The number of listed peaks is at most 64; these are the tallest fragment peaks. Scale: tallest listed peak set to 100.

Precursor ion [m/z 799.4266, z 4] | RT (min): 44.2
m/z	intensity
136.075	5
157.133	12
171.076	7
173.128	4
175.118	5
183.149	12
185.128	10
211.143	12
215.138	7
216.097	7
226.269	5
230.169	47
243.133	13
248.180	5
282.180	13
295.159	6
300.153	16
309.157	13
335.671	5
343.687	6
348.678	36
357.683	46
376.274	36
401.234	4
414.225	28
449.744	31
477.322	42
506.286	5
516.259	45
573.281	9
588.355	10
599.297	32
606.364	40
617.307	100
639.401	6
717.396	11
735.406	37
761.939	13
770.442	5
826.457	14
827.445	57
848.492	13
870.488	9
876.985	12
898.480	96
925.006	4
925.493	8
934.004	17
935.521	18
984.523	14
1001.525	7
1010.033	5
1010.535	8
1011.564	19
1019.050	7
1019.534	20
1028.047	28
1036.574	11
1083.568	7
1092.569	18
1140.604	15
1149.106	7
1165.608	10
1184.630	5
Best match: [TMT6plex]-GNDTPLALESTNTEK[TMT6plex]ETSLEETK[TMT6plex]
ID confidence: very strong, 99%
PTMs: a TMT 6/10/11-plex tag on the N-terminus, a TMT 6/10/11-plex tag on K15 and a TMT 6/10/11-plex tag on K23
Error: -1.2 ppm
Cleavages seen: 20 of 22
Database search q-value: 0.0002
Interpreted peaks: 157.13: internal-LA-28, 183.15: internal-PL-28, 185.13: internal-LA, 211.14: internal-PL, 215.14: internal-LE-28, 216.10: internal-TN, 230.17: intact tag, 243.13: internal-LE, 282.18: internal-PLA, 376.27: y1, 401.23: b2, 477.32: y2, 516.26: b3, 588.36: y3-18, 599.30: b4-18, 606.36: y3, 617.31: b4, 717.40: y4-18, 735.41: y4, 761.94: y9^2, 826.46: y10^2, 827.45: b6, 848.49: y5, 870.49: a7, 876.99: y11^2, 898.48: b7, 925.01: y12-18^2, 925.49: y12-17^2, 934.00: y12^2, 935.52: y6, 984.52: y13^2, 1011.56: b8, 1019.53: y7-17, 1028.05: y14^2, 1036.57: y7, 1083.57: y15-18^2, 1092.57: y15^2, 1140.60: b9, 1149.11: y16^2, 1165.61: y8, 1184.63: y17^2

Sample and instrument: The sample originates from Homo sapiens. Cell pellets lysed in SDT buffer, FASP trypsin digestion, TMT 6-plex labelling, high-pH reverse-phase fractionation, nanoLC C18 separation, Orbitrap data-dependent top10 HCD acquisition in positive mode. Sample conditions: strain: SaOS-2; material: osteosarcoma cells; tmt mix: MST4 overexpression and empty vector control, three replicates each. Digestion of the proteins employed trypsin. Precursors were fragmented using HCD; instrument: Orbitrap Fusion.